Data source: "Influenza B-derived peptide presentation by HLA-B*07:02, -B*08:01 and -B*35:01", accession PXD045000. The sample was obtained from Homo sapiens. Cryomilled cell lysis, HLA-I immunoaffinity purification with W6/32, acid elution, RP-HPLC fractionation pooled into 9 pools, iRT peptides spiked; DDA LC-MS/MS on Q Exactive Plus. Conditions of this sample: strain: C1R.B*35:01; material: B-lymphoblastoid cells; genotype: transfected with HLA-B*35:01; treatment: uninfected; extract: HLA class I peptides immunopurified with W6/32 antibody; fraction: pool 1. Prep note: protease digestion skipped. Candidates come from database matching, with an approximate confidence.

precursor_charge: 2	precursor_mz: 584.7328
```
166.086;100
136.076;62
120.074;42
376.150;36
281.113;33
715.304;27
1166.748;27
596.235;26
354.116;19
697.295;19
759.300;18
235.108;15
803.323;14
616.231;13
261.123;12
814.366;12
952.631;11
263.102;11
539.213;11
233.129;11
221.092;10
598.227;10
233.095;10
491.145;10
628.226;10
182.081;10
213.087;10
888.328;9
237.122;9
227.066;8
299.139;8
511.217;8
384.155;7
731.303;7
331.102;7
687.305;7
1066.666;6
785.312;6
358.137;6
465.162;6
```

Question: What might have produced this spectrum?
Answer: {"DPYYGYEDF": 0.99}

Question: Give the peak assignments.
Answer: 136.08 -> imm. Y, 166.09 -> y1, 213.09 -> b2, 221.09 -> int. YG, 233.13 -> int. PY-28, 261.12 -> int. PY, 263.10 -> y2-18, 281.11 -> y2, 358.14 -> b3-18, 376.15 -> b3, 384.16 -> int. YYG, 465.16 -> int. GYED, 511.22 -> a4, 539.21 -> b4, 596.24 -> b5, 731.30 -> a6, 759.30 -> b6